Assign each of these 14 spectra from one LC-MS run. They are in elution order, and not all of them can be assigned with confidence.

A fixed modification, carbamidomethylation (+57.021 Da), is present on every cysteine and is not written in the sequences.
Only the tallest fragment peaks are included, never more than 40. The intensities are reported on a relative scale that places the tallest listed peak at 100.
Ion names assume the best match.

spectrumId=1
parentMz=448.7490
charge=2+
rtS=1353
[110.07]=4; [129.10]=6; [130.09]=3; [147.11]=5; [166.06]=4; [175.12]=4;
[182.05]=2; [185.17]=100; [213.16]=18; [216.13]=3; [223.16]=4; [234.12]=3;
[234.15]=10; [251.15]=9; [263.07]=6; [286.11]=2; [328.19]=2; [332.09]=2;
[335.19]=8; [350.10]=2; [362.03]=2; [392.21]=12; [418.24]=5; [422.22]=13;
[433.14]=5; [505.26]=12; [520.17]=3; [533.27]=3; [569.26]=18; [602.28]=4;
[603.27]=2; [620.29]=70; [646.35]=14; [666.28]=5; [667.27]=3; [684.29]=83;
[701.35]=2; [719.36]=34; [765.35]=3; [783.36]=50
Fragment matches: 110.07 H immonium; 175.12 y1; 223.16 a2; 251.15 b2; 392.21 y6^2; 418.24 y3; 533.27 y4; 646.35 y5
Candidates, best first: {"LHLDKDR": "85%"}

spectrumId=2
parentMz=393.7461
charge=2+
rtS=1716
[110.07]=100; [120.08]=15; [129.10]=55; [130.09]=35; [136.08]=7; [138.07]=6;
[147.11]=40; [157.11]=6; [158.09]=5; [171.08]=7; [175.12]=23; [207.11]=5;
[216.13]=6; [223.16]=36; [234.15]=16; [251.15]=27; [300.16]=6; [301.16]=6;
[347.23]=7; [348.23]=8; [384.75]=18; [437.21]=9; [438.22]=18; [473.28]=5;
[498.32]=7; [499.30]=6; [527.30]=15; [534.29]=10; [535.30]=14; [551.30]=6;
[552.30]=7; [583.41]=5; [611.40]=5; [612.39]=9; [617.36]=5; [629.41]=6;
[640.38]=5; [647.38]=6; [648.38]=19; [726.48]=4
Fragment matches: -
Candidates, best first: no reliable match

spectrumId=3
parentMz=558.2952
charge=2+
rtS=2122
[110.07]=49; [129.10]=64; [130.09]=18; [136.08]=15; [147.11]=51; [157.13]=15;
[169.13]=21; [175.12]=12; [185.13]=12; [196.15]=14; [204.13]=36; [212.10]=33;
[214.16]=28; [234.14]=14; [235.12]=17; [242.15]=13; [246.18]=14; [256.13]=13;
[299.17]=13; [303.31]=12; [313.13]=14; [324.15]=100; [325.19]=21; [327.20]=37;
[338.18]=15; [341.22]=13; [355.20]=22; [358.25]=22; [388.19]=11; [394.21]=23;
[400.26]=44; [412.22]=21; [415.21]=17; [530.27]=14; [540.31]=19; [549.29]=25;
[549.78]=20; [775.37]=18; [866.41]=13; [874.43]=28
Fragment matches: 110.07 H immonium; 129.10 y1-H2O; 130.09 y1-NH3; 147.11 y1; 214.16 a2; 242.15 b2; 338.18 b6-H2O^2; 341.22 b3; 388.19 y6^2; 549.29 parent-H2O^2; 549.78 parent-NH3^2; 775.37 y6; 874.43 y7
Candidates, best first: {"QIVSHQFEK": "30%"}

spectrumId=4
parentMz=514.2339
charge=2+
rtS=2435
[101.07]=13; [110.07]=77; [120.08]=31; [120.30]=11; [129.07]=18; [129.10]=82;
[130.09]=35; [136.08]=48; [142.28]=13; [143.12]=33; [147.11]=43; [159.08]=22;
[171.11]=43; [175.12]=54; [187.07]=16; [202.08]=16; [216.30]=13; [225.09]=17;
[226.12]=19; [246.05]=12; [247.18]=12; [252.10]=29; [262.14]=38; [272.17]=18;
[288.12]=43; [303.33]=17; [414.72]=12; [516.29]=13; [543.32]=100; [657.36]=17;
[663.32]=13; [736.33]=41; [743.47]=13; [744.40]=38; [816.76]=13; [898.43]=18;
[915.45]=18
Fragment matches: -
Candidates, best first: no reliable match

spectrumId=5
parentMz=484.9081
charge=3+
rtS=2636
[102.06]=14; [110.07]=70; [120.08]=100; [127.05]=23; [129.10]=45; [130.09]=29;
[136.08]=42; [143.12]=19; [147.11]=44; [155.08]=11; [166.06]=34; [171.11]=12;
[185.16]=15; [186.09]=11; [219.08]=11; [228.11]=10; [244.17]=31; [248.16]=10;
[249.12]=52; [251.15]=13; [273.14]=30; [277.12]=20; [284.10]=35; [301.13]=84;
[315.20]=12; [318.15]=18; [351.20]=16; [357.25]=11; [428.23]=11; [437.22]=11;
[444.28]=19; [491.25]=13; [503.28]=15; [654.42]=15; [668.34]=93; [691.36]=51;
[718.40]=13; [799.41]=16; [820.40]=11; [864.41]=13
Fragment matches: 110.07 H immonium; 129.10 y1-H2O; 130.09 y1-NH3; 147.11 y1; 357.25 y3; 444.28 y4; 654.42 y6
Candidates, best first: {"GDNNSSHSPISPLK": "90%"}

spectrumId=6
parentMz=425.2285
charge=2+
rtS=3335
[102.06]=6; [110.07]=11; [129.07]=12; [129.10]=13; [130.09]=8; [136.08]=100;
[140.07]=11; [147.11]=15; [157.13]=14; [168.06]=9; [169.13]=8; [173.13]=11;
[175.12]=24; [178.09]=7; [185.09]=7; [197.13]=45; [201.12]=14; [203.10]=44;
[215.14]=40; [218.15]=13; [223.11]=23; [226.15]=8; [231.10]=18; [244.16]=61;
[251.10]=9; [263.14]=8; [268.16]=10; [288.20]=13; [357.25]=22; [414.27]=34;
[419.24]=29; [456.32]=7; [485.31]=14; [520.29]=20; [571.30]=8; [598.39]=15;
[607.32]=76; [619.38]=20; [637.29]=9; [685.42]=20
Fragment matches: -
Candidates, best first: no reliable match

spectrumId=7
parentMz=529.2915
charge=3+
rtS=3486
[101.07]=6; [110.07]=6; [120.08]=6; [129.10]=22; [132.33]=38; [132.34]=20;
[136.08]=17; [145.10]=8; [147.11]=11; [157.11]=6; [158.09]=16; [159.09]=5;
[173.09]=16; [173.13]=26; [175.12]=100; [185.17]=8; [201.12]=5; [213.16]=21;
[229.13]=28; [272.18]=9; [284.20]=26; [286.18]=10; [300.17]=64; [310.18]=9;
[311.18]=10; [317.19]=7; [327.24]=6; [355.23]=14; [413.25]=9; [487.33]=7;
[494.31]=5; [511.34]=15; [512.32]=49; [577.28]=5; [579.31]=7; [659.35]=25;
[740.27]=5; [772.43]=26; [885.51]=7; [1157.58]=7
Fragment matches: 110.07 H immonium; 157.11 y1-H2O; 158.09 y1-NH3; 175.12 y1; 494.31 b5-NH3; 511.34 b5; 1157.58 y9-NH3
Candidates, best first: {"AALRVHHTRMHTR": "60%"}

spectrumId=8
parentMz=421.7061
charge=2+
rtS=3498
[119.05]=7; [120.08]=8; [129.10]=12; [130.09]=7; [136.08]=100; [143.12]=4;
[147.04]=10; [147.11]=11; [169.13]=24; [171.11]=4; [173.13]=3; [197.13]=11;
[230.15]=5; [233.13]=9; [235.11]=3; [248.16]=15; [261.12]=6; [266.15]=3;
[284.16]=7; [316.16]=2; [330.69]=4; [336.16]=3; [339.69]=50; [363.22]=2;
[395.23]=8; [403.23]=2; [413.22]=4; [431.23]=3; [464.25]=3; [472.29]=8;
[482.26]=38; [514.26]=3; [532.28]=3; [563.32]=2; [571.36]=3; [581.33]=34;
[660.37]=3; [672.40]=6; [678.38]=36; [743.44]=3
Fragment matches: -
Candidates, best first: unassigned

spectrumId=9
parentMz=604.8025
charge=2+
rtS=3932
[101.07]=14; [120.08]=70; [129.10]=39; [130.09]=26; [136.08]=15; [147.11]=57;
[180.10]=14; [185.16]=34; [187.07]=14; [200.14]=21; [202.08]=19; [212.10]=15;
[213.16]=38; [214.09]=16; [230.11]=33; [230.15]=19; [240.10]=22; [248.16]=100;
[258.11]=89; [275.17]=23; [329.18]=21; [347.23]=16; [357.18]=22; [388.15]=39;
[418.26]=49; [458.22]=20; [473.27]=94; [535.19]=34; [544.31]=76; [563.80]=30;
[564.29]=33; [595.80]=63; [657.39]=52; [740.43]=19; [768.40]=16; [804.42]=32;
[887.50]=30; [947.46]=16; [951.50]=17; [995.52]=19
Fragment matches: 101.07 Q immonium; 129.10 y1-H2O; 130.09 y1-NH3; 147.11 y1; 212.10 b2; 275.17 y2; 473.27 y4; 544.31 y5; 595.80 parent-H2O^2
Candidates, best first: {"PNSQHTATPQK": "25%", "GELYHDSIFK": "20%"}

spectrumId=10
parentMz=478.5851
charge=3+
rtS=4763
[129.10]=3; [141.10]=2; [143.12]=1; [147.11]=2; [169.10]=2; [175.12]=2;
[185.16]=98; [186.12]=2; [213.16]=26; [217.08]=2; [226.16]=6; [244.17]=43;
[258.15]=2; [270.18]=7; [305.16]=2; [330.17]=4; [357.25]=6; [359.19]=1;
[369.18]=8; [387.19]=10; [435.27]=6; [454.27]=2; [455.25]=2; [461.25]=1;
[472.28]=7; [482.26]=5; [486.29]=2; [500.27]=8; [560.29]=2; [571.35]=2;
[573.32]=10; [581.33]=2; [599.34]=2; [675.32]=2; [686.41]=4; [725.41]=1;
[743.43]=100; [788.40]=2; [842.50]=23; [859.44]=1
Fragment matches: 129.10 y1-H2O; 147.11 y1; 226.16 y2-H2O; 244.17 y2; 258.15 int(LGS); 330.17 int(SEL); 357.25 y3; 387.19 int(LGSE); 573.32 y5; 725.41 y7-H2O; 743.43 y7
Candidates, best first: {"DHYFKLGSELPK": "90%"}

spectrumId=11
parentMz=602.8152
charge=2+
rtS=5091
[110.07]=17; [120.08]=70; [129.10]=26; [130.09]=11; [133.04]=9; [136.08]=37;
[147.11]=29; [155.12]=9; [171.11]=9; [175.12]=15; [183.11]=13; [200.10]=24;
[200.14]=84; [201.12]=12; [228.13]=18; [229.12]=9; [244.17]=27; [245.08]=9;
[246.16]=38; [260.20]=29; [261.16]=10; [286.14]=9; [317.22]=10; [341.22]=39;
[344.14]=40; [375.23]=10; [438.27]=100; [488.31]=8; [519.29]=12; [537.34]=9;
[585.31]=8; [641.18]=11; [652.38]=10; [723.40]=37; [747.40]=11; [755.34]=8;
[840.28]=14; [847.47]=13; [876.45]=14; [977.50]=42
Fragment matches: 120.08 F immonium; 129.10 y1-H2O; 130.09 y1-NH3; 147.11 y1; 245.08 b2; 260.20 y2; 317.22 y3; 847.47 y8
Candidates, best first: {"EDLPTAFNGIK": "80%"}

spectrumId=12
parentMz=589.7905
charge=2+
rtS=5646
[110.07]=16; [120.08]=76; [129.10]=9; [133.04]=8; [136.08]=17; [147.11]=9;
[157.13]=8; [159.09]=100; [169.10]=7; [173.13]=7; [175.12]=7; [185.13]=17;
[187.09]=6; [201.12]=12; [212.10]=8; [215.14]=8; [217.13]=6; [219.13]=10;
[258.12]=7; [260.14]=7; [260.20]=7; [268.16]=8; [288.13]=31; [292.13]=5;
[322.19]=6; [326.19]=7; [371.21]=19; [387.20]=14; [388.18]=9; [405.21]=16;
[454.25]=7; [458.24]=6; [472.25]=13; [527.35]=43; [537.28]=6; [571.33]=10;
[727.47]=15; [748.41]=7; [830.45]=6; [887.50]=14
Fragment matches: -
Candidates, best first: no reliable match

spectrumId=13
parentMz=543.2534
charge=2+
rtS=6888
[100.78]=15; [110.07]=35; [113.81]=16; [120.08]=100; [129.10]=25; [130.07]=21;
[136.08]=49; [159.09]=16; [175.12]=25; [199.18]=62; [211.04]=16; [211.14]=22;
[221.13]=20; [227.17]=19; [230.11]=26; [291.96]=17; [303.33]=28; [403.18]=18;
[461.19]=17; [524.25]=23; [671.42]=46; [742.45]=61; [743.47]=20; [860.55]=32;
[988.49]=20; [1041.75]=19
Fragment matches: -
Candidates, best first: no confident match

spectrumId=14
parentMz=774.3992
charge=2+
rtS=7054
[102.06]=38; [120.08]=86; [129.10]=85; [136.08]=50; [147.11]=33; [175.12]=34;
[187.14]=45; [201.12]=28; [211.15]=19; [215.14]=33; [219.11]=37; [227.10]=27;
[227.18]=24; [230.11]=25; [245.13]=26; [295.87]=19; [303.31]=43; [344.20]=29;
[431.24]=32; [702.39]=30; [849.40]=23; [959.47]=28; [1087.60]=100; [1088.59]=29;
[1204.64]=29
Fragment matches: -
Candidates, best first: not identified

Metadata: The proteins were cleaved with trypsin. Fragmentation used: HCD.